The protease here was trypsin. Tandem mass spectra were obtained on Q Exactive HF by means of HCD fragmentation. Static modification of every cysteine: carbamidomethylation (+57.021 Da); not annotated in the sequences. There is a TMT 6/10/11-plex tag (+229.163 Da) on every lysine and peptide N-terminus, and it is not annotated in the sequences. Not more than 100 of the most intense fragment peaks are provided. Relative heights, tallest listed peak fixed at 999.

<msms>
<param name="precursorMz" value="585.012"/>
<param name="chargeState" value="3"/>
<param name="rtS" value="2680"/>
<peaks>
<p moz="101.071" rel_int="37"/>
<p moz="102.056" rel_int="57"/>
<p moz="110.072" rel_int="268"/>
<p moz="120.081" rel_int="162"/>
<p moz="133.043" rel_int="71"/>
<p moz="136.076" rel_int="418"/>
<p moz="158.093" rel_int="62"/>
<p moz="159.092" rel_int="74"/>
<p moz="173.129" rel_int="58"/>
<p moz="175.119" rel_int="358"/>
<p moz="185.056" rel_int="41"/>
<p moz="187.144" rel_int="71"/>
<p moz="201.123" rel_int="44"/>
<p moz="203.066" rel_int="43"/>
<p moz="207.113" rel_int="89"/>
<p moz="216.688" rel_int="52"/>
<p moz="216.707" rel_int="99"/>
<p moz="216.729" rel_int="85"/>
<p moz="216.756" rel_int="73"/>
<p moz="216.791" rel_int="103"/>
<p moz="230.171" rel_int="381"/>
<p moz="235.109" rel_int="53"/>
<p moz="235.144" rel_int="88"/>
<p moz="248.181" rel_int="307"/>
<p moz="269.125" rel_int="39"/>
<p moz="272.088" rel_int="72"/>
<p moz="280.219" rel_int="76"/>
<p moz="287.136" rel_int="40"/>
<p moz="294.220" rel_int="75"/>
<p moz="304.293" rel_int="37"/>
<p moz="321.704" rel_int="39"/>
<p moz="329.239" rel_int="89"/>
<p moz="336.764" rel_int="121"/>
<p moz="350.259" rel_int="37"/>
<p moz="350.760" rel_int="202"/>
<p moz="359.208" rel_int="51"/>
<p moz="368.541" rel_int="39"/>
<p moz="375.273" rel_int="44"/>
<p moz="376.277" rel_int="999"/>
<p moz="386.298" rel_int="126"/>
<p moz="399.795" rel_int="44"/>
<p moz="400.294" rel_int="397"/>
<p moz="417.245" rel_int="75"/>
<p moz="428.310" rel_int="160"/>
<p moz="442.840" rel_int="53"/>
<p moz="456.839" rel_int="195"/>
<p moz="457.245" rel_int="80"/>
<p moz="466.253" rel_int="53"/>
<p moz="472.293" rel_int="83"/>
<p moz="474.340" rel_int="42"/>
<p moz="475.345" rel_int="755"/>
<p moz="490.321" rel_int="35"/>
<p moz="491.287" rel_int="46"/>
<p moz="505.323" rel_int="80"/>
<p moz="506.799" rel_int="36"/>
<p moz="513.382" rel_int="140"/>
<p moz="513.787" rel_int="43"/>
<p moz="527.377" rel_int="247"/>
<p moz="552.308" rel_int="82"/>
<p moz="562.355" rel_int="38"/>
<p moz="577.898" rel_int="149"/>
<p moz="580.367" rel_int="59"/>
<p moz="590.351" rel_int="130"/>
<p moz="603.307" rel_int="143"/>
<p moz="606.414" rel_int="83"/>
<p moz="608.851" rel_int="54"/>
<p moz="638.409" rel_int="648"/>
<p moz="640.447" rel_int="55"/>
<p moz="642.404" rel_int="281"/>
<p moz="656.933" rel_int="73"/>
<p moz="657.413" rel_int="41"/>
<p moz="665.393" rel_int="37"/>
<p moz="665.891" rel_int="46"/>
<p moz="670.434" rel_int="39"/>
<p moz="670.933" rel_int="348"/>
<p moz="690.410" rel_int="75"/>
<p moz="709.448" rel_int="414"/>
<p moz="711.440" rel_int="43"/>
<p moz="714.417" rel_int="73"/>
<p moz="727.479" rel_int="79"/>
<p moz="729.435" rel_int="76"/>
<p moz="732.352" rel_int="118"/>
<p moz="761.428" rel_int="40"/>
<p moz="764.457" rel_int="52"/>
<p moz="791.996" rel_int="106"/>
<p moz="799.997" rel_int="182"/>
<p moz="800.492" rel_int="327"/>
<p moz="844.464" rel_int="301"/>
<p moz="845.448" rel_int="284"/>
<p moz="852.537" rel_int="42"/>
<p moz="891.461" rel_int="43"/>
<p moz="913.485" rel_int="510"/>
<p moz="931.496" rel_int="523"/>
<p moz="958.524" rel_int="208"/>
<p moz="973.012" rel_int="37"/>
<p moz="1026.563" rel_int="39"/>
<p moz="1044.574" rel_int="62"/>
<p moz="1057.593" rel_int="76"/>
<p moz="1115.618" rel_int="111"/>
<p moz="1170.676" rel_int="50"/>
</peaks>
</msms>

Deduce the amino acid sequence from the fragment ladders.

Precursor (3+) at m/z 585.012: neutral mass 1752.014 Da.

From the C-terminus, the y series, with water plus one proton (19.018) as its origin:
y1 376.277: +357.259 = K(+229.16)
y2 475.345: +99.068 = V
y3 638.409: +163.064 = Y
y4 709.448: +71.039 = A
From: last y ion; to: whole peptide (MH+); difference: 1043.57 = a stretch that the mass alone does not identify

b ions in order from the N-terminus, measured from a proton (1.007):
b1 329.239: +328.232 = V with the terminal +229.16
b2 428.310: +99.071 = V
b3 527.377: +99.067 = V
b4 642.404: +115.027 = D
b5 729.435: +87.031 = S
b6 844.464: +115.029 = D
b7 931.496: +87.032 = S
b8 1044.574: +113.078 = L/I
b9 1115.618: +71.044 = A
From the last b ion up to MH+ less water: 619.39 = a stretch that the mass alone does not identify

VVVDSDSLAYVK, calculated mass 1752.007 Da, is the peptide that was matched. The mass differences alone cannot distinguish L from I.

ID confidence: 0.99
Interpreted peaks:
mz,ion
136.076,immonium Y
173.129,int. SL-CO
185.056,int. DS-H2O
201.123,int. SL
203.066,int. DS
207.113,int. AY-CO
230.171,whole tag
235.109,int. AY
329.239,b1+
376.277,y1+
428.310,b2+
475.345,y2+
527.377,b3+
638.409,y3+
642.404,b4+
709.448,y4+
729.435,b5+
844.464,b6+
913.485,b7-H2O+
931.496,b7+
1026.563,b8-H2O+
1044.574,b8+
1115.618,b9+